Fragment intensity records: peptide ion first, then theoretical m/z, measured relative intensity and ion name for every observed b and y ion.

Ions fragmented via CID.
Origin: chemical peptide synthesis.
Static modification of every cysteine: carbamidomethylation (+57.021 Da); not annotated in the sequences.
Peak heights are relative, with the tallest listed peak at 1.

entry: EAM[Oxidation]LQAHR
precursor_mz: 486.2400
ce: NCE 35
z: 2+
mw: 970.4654
peak_mz: [175.1190,312.1779,348.1224,383.2150,386.2001,421.7187,511.2736,624.3576,797.3610]
rel_int: [0.333,0.667,0.333,1.000,0.833,0.500,0.667,0.667,0.333]
label: ["y1","y2","b3","y3","y6^2+","y7^2+","y4","y5","b7"]

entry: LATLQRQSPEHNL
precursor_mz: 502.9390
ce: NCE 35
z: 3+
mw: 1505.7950
peak_mz: [185.1284,286.1761,305.1532,348.6692,383.2037,406.2429,449.7589,554.7783,609.2991,611.3204,631.3360,661.8442,688.3575,696.3311,697.3628]
rel_int: [0.060,0.020,0.040,0.030,0.010,0.030,0.060,0.110,0.120,0.150,0.030,1.000,0.110,0.040,0.190]
label: ["b2","b3","y5^2+","y6^2+","y3","b7^2+","b8^2+","y9^2+","y5","y10^2+","b11^2+","y11^2+","b12^2+","y6","y12^2+"]

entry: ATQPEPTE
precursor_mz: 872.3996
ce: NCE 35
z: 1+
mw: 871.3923
peak_mz: [301.1506,346.1609,475.2035,527.2460,572.2562,700.3148,725.3464]
rel_int: [0.030,0.280,0.010,0.170,1.000,0.080,0.070]
label: ["b3","y3","y4","b5","y5","y6","b7"]

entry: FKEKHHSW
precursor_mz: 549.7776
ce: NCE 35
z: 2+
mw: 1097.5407
peak_mz: [205.0972,276.1707,292.1292,404.2166,405.2133,429.1881,447.7327,476.2434,533.3082,566.2470,670.3671,694.3420,807.4260,823.3846,894.4581]
rel_int: [0.050,0.300,0.360,0.150,0.300,0.360,1.000,0.130,0.440,0.350,0.080,0.260,0.400,0.420,0.010]
label: ["y1","b2","y2","b6^2+","b3","y3","b7^2+","y7^2+","b4","y4","b5","y5","b6","y6","b7"]

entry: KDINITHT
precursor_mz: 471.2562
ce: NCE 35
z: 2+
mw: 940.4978
peak_mz: [244.1292,257.1244,343.1976,349.6952,357.2133,358.1721,407.2087,411.7271,471.2562,584.3402,585.2991,685.3879,698.3832,813.4101,822.4468]
rel_int: [0.087,0.217,0.058,0.058,0.159,0.362,0.072,1.000,0.014,0.246,0.290,0.420,0.362,0.898,0.116]
label: ["b2","y2","b6^2+","y6^2+","b3","y3","y7^2+","b7^2+","y4","b5","y5","b6","y6","y7","b7"]

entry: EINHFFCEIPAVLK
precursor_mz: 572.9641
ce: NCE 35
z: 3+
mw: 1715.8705
peak_mz: [260.1969,264.1812,321.1557,394.6899,430.3024,465.2599,474.7053,494.2358,527.3552,538.7941,539.2266,595.7686,640.4392,641.3042,729.3477,737.8792,769.4818,785.8898,788.3726,929.5125,948.4033,1077.4458,1190.5299]
rel_int: [0.010,0.080,0.030,0.010,0.020,0.220,0.070,0.010,1.000,0.020,0.140,0.110,0.140,0.050,0.020,0.080,0.210,0.020,0.030,0.050,0.010,0.060,0.010]
label: ["y2","y5^2+","b5^2+","b6^2+","y4","y8^2+","b7^2+","b4","y5","y9^2+","b8^2+","b9^2+","y6","b5","b12^2+","y12^2+","y7","b13^2+","b6","y8","b7","b8","b9"]

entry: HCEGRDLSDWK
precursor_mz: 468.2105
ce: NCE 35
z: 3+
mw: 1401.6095
peak_mz: [298.0968,333.1921,378.1481,427.1394,488.7460,535.7196,553.2673,628.7593,633.2826]
rel_int: [0.040,0.310,0.010,0.020,0.040,1.000,0.010,0.040,0.060]
label: ["b2","y2","b6^2+","b3","y8^2+","b9^2+","y9^2+","b10^2+","y10^2+"]

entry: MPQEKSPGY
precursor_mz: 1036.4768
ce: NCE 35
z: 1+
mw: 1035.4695
peak_mz: [336.1554,357.1591,423.1874,486.2017,551.2824,614.2966,680.3250,701.3287,798.3815,808.3835,855.4029,905.4363]
rel_int: [0.020,0.080,0.030,0.340,0.090,0.610,0.100,1.000,0.050,0.050,0.090,0.050]
label: ["y3","b3","y4","b4","y5","b5","y6","b6","b7","y7","b8","y8"]

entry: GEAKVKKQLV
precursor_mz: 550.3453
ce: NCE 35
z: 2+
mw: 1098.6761
peak_mz: [187.0713,231.1703,258.1085,359.2289,371.2345,386.2034,421.7947,435.2638,457.3133,485.2718,487.3239,491.8058,521.8346,613.3668,615.4188,714.4872,741.4617,842.5822,869.5203,913.6193]
rel_int: [0.040,0.030,0.020,0.030,0.020,0.050,0.090,0.130,0.970,0.160,0.110,1.000,0.010,0.060,0.160,0.200,0.080,0.040,0.040,0.030]
label: ["b2","y2","b3","y3","b7^2+","b4","y7^2+","b8^2+","y8^2+","b5","y4","b9^2+","y9^2+","b6","y5","y6","b7","y7","b8","y8"]

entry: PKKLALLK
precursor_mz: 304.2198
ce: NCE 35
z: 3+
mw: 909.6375
peak_mz: [130.6021,147.1128,177.6286,187.1441,222.6627,226.1550,234.1707,260.1969,269.6892,279.2047,326.2312,343.2522,354.2500,373.2809,382.7733,407.2997,444.3181,467.3340,538.3712,557.4021,651.4552,685.4971]
rel_int: [0.026,0.385,0.103,0.077,0.077,1.000,0.449,0.539,0.680,0.231,0.590,0.141,0.231,0.744,0.910,0.846,0.590,0.115,0.077,0.141,0.026,0.026]
label: ["y2^2+","y1","b3^2+","y3^2+","y4^2+","b2","b4^2+","y2","b5^2+","y5^2+","b6^2+","y6^2+","b3","y3","b7^2+","y7^2+","y4","b4","b5","y5","b6","y6"]

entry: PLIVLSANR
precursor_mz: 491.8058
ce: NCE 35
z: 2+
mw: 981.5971
peak_mz: [211.1441,289.1619,324.2282,360.1990,386.7374,423.2966,443.2794,447.2310,536.3807,560.3151,623.4127,659.3835,694.4498,772.4676,885.5516]
rel_int: [0.530,0.050,0.480,0.220,0.020,0.390,0.020,0.750,0.320,0.770,0.110,0.940,0.020,1.000,0.070]
label: ["b2","y2","b3","y3","y7^2+","b4","y8^2+","y4","b5","y5","b6","y6","b7","y7","y8"]

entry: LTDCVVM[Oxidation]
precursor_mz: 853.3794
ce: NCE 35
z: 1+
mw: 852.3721
peak_mz: [265.1216,330.1660,364.1901,490.1966,524.2207,589.2650,639.2477,688.3334]
rel_int: [0.082,0.062,0.093,0.093,0.175,0.722,0.268,1.000]
label: ["y2","b3","y3","b4","y4","b5","y5","b6"]

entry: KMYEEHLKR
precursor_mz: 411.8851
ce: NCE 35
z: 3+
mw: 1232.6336
peak_mz: [175.1190,277.1821,303.2139,341.7034,406.2247,416.2980,466.2207,487.7563,530.2682,552.2487,553.3569,681.2913,682.3995]
rel_int: [0.060,0.060,0.030,0.070,1.000,0.020,0.020,0.250,0.030,0.040,0.440,0.010,0.020]
label: ["y1","y4^2+","y2","y5^2+","y6^2+","y3","b7^2+","y7^2+","b8^2+","b4","y4","b5","y5"]